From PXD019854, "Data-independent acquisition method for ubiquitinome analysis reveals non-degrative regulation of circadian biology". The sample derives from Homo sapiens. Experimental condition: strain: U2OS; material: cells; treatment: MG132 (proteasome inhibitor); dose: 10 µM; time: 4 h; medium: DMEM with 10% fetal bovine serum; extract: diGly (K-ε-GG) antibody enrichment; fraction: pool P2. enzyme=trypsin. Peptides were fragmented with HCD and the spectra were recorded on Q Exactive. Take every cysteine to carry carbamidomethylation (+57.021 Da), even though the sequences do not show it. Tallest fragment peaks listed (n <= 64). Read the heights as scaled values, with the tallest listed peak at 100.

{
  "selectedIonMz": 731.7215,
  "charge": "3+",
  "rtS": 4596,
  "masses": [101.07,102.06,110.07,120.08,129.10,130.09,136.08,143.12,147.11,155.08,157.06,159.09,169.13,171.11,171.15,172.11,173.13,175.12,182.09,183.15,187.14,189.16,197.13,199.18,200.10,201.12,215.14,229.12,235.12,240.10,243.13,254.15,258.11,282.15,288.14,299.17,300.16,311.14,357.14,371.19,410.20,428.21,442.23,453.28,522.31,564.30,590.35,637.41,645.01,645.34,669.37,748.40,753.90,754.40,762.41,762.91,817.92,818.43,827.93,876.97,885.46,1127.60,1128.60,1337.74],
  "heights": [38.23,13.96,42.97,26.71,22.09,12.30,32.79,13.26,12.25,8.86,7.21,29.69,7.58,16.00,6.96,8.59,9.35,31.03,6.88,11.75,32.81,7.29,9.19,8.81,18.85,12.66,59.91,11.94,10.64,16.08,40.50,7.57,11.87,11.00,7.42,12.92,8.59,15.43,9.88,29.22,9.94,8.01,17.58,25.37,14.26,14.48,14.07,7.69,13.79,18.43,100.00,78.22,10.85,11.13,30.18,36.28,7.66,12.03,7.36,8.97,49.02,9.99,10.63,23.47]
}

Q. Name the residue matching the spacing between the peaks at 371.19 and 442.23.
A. Observed difference: 71.04. Matching residue: alanine (A). Residue mass: 71.04.

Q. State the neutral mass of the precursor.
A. 2192.143 Da, found by subtracting 1.00728 from the m/z and multiplying the difference by 3.

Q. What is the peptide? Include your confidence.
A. LEQAVEWPLK(+114.04)HPESFIR 0.99

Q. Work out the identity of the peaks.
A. imm(Q) = 101.07; imm(E) = 102.06; imm(H) = 110.07; imm(F) = 120.08; int(AV-CO) = 143.12; imm(W) = 159.09; int(AV) = 171.11; int(QA-CO) = 172.11; y1 = 175.12; int(QA) = 200.10; int(VE-CO) = 201.12; a2 = 215.14; int(VE) = 229.12; int(HP) = 235.12; int(EQ-H2O) = 240.10; b2 = 243.13; int(EQ) = 258.11; int(AVE-H2O) = 282.15; int(QAV) = 299.17; int(AVE) = 300.16; b3 = 371.19; int(EQAV) = 428.21; b4 = 442.23; int(PLK(+114.04)) = 453.28; y4 = 522.31; y8++ = 564.30; int(PLK(+114.04)H) = 590.35; y10++ = 669.37; y6 = 748.40; y11-NH3++ = 753.90; y11-NH3++ iso1 = 754.40; y11++ = 762.41; y11++ iso1 = 762.91; y12-H2O++ = 817.92; y12-H2O++ iso1 = 818.43; y7 = 885.46; y8 = 1127.60; y8 iso1 = 1128.60; y10 = 1337.74